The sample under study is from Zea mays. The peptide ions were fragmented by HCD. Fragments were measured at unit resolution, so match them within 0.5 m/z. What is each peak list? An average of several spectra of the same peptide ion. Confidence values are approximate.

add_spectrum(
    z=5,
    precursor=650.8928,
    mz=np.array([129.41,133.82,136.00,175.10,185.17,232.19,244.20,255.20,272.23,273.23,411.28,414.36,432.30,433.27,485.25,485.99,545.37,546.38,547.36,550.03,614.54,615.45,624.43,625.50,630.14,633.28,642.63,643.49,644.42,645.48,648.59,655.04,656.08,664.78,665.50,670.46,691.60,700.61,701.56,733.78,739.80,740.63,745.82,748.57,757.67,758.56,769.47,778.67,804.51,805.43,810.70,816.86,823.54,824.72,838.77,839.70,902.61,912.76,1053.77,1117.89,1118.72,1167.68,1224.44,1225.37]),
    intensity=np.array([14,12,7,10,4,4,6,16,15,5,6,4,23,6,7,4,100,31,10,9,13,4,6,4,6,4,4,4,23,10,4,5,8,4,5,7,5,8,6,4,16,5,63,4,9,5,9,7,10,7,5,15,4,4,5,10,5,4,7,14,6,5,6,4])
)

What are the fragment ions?
- y1 +R, 175.10
- y2 +P, 272.23
- y3 +C(cam), 432.30
- y5 +VL, 644.42
- y6 +C(cam), 804.51
- b2 +KD, 244.20
- b10++, 550.03
- b11++ +E, 614.54
- b14++ +TAN, 757.67
- b20++, 1117.89
- b20+++, 745.82
- y2-NH3, 255.20
- y4 or b5, 545.37
- y3 13C, 433.27
- y5 13C, 645.48

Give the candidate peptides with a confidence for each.
  KDGLMATHDEETANYFHGTDVNC(cam)VLC(cam)PR | 99%